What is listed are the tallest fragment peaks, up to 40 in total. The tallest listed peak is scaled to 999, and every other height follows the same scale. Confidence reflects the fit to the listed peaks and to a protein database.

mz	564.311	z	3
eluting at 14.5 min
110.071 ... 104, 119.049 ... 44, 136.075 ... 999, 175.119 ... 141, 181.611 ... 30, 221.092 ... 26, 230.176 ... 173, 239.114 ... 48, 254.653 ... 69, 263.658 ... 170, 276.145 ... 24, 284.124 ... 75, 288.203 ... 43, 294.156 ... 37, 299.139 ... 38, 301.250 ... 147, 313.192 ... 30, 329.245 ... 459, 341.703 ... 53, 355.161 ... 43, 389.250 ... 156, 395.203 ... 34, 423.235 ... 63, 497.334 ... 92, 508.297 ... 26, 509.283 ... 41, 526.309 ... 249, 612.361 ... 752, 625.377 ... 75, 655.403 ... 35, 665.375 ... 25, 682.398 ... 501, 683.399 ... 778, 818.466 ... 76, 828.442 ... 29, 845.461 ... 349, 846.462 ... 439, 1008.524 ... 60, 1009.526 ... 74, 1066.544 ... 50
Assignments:
175.119  y1 +R
288.203  y2 +L
389.250  y3 +T
526.309  y4 +H
263.658  y4^2
625.377  y5 +V
313.192  y5^2
682.398  y6 +G
341.703  y6^2
845.461  y7 +Y
423.235  y7^2
1008.524  y8 +Y
612.361  b4
683.399  b5 +A
846.462  b6 +Y
1009.526  b7 +Y
1066.544  b8 +G
508.297  y4-H2O
509.283  y4-NH3
254.653  y4-H2O^2
665.375  b5-H2O
828.442  b6-H2O
818.466  a6
221.092  int(YG)
239.114  int(HT)
284.124  int(PAD)
294.156  int(GVH)
355.161  int(PADA)
395.203  int(GVHT)
110.071  imm(H)
136.075  imm(Y)
Proposed sequence: [TMT6plex]-VPADAYYGVHTLR (99%)
Modifications: a TMT 6/10/11-plex tag on the N-terminus | Formula: C75[13C]4H120N19[15N]O21 | Monoisotopic mass: 1689.9041 Da | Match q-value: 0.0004 | From protein: Aspartate ammonia-lyase (aspA, Q8XDS0) | Protein positions: 17-29 | Measured neutral mass: 1689.911 Da | Peptide ends: one end was not made by the enzyme | Residues whose order the peaks leave open: V1-D4

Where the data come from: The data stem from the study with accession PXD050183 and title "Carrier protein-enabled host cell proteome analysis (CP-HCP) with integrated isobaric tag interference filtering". Sample source (organism): Escherichia coli. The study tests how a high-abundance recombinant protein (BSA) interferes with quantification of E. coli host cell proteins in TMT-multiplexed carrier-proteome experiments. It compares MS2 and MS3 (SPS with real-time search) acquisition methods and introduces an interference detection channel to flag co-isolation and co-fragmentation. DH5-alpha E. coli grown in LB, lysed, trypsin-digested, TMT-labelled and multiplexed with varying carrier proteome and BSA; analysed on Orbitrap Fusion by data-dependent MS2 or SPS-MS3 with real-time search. Digested with trypsin. The mass spectrometer used was Orbitrap Fusion, with HCD as the fragmentation method.